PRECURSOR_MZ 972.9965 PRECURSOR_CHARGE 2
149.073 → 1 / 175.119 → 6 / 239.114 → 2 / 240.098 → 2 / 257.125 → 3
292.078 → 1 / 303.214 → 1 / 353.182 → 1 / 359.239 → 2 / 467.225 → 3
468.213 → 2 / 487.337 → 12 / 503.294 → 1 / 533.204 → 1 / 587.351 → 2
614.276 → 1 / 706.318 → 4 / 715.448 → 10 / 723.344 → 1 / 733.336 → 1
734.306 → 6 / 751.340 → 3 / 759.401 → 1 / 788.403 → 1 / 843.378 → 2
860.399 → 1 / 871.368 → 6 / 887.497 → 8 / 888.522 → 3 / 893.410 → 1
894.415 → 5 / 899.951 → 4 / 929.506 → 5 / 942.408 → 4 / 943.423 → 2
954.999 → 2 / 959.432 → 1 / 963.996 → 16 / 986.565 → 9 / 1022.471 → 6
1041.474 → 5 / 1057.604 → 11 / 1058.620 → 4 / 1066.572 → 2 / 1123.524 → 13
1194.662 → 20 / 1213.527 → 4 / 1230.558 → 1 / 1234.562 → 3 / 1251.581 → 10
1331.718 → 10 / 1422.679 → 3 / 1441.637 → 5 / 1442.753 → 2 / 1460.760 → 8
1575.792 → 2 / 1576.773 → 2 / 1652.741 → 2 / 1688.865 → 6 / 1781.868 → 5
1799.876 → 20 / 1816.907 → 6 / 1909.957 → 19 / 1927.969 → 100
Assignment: QQIDEHHAVGDLDALRK [very high]
Modifications: none
Calculated monoisotopic mass: 1943.9813 Da
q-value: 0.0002
Source protein: DUF349 domain-containing protein (SRIMR7_34255, A0ABY3ZBG8)
Protein's organism: Streptomyces rimosus
Order not fixed by the main ion series: G10-D11, L12-D13, A14-L15
Interpreted peaks: {"y11": 1194.662, "precursor-H2O 2+": 963.996, "y4": 487.337, "y10": 1057.604, "y12": 1331.718, "y6": 715.448, "y9": 986.565, "y8": 887.497, "y13": 1460.760, "b7-NH3": 871.368, "b6-NH3": 734.306, "y15": 1688.865, "b13-NH3": 1441.637, "b9-NH3": 1041.474, "b16-NH3": 1781.868, "b16 2+": 899.951, "b11-NH3": 1213.527, "b8-NH3": 942.408, "b4-H2O": 467.225, "b2": 257.125, "b6": 751.340, "y13-H2O": 1442.753, "b4-NH3": 468.213, "b2-NH3": 240.098, "y14": 1575.792, "b2-H2O": 239.114, "b6-H2O": 733.336, "b8": 959.432, "y14 2+": 788.403, "a6": 723.344, "b11": 1230.558, "b3-NH3": 353.182, "y2": 303.214, "b5": 614.276}

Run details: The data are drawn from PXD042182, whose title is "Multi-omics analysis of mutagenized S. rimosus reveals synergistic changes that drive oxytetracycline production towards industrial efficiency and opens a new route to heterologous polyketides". Sample species: Streptomyces rimosus subsp. rimosus. Sample conditions: material: cells. The protease used was trypsin. Data acquired on Q Exactive HF. The software merged each recognised isotope cluster into one peak at charge 1.